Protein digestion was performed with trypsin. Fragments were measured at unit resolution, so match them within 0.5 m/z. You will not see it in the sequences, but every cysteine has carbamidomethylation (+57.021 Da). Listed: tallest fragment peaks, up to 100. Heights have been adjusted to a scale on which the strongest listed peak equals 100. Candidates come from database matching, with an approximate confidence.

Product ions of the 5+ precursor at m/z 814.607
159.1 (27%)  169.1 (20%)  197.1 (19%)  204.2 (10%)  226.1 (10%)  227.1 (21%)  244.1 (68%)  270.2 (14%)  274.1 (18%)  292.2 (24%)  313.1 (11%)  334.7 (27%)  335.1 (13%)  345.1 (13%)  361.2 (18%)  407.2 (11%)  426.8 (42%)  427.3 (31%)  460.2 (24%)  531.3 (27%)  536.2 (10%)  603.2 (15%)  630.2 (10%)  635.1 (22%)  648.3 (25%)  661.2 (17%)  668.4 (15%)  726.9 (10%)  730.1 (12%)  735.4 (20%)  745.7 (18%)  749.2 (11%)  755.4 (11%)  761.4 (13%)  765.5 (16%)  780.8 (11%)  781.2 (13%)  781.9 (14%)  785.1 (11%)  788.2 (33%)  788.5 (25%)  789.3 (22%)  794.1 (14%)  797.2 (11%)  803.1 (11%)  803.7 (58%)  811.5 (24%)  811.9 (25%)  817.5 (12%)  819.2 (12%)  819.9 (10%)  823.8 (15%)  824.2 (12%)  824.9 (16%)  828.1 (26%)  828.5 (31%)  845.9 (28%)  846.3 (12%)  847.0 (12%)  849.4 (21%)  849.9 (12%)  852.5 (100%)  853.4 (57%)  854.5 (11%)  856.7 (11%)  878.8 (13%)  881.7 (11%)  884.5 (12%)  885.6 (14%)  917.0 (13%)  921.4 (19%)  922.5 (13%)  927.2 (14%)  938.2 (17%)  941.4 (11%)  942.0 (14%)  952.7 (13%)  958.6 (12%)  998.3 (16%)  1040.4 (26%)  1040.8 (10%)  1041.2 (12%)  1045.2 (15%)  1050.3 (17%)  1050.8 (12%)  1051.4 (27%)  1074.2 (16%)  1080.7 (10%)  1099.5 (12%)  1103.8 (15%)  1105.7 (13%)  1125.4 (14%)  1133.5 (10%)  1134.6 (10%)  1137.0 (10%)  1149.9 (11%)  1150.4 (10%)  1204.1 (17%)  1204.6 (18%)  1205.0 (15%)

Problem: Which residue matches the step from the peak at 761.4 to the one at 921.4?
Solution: Peak-to-peak difference 160.0; matches cysteine (C) with carbamidomethylation, residue mass 160.0.

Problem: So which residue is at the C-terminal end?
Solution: Arginine [R].

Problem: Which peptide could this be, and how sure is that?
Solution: DQYKLLCPDNTWKPVTEYKECHLAQVPSHAVVSR
Estimated confidence: 99%

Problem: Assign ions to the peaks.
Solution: 159.1 immonium W; 226.1 b2-H2O; 244.1 b2; 361.2 y3; 407.2 b3; 426.8 y8(2+); 460.2 y4; 531.3 y5; 648.3 b5; 668.4 y6; 755.4 y7; 761.4 b6; 852.5 y8; 853.4 y8+i; 921.4 b7; 922.5 b7+i; 1045.2 b17(2+); 1133.5 b9; 1204.1 y21(2+) or b30(3+)

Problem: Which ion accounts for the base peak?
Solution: The signal at m/z 852.5 is annotated y8: the last 8 residues (PSHAVVSR), charge 1+.

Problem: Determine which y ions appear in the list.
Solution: y3, y4, y5, y6, y7 and y8.

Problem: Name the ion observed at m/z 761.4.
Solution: You are looking at b6 at m/z 761.4, which corresponds to the first 6 residues (DQYKLL), charge 1+.